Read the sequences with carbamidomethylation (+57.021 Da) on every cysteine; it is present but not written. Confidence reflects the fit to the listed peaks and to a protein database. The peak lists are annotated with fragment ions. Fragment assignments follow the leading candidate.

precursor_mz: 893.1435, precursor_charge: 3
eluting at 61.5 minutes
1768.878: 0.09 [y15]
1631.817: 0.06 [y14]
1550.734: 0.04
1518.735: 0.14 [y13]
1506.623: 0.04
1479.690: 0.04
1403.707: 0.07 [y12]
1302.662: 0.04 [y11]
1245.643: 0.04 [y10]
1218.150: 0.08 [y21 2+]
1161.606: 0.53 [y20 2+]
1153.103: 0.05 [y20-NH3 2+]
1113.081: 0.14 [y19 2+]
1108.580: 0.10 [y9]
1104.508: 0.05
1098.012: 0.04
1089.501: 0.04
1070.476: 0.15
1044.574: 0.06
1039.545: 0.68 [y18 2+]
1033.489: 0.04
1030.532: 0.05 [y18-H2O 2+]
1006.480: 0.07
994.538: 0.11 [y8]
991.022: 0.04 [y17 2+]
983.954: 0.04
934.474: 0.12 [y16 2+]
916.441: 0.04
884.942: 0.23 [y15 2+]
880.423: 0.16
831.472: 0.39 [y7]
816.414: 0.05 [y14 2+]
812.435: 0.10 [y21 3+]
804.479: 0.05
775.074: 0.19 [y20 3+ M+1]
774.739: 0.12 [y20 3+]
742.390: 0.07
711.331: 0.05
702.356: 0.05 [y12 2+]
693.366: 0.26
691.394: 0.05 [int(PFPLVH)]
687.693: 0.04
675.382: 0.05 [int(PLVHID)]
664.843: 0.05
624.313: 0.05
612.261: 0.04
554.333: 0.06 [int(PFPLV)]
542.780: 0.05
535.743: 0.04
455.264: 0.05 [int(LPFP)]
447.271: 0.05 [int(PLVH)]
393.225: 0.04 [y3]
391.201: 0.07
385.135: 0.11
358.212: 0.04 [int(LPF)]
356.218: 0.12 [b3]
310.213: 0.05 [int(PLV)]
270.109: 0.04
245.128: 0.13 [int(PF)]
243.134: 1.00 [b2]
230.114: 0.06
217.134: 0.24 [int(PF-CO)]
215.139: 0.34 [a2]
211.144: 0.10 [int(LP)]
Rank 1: IELPFPLVHIDTGHNYPEVIAFR, probability 0.99
Calculated monoisotopic mass: 2676.4064 Da
Mass error: +0.8 ppm
Matched intensity: 76%
Bonds covered: 16 of 22
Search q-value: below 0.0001
Precursor neutral mass: 2676.409 Da
Order not fixed by the main ion series: I1-E2, P17-I20, A21-R23

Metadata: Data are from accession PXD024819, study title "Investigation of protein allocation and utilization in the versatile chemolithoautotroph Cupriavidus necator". Species of origin: Cupriavidus necator H16. Sample conditions: strain: H16 (DSM 428); genome: GCA_000009285.2; material: whole cells; setting: chemostat steady state; medium: minimal medium, ammonium limitation (fructose carbon source); dilution rate: 0.25 per hour. Digested with trypsin. Acquired on Q Exactive HF with HCD.